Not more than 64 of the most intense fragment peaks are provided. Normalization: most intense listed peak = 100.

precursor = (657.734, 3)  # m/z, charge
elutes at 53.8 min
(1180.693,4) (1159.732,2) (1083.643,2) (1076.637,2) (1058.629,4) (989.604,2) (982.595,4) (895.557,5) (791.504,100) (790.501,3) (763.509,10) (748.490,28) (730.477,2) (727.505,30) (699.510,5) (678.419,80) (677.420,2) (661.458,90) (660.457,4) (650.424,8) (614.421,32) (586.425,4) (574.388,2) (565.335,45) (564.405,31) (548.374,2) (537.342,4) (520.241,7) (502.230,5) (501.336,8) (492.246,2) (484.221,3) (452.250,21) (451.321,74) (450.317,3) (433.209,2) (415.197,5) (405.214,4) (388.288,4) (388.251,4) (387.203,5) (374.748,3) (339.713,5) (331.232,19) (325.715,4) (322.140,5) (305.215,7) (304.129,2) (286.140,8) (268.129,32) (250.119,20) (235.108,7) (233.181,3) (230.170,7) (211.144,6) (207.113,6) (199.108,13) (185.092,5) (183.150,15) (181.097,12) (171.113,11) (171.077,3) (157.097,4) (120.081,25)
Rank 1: [TMTpro]-M[Oxidation]LLIPTSFSPLK[TMTpro]
Confidence: 99%
PTMs: a TMTpro tag on the N-terminus, oxidation on M1 and a TMTpro tag on K12 | Elemental formula: C80[13C]14H157N15[15N]4O23S | Theoretical neutral mass: 1970.1772 Da | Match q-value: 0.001 | Specificity: one end was not made by the enzyme
Peak assignments: immonium F at 120.081, internal SP-CO at 157.097, internal PT-CO at 171.113, internal PT-H2O at 181.097, internal IP-CO at 183.150, internal SP at 185.092, internal PT at 199.108, internal SF-CO at 207.113, internal IP at 211.144, internal SF at 235.108, internal PTS-H2O at 268.129, internal PTS at 286.140, internal SFS-H2O at 304.129, cleaved tag at 305.215, internal SFS at 322.140, y(3)++ at 331.232, y(4)++ at 374.748, internal PTSF at 433.209, y(1) at 451.321, b(1) at 452.250, b(2)-CH4SO at 501.336, internal PTSFS at 520.241, a(2) at 537.342, y(2) at 564.405, b(2) at 565.335, b(3)-CH4SO at 614.421, a(3) at 650.424, y(3) at 661.458, b(3) at 678.419, b(4)-CH4SO at 727.505, y(4)-H2O at 730.477, y(4) at 748.490, a(4) at 763.509, b(4) at 791.504, y(5) at 895.557, y(6) at 982.595, b(6) at 989.604, b(7)-H2O at 1058.629, b(7) at 1076.637, y(7) at 1083.643, y(8) at 1180.693

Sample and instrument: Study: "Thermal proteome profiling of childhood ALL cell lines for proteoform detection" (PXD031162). The sample analysed here came from Homo sapiens. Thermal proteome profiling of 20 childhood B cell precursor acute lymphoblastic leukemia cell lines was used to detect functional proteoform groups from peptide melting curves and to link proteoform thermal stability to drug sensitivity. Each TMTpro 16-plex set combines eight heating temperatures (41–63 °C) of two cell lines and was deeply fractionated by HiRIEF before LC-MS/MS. Sample conditions: material: cells; health: childhood B cell precursor acute lymphoblastic leukemia; extract: soluble protein after heat treatment; fraction: 56. Proteins were cut into peptides with trypsin. Note that the data were acquired on Q Exactive HF with HCD fragmentation.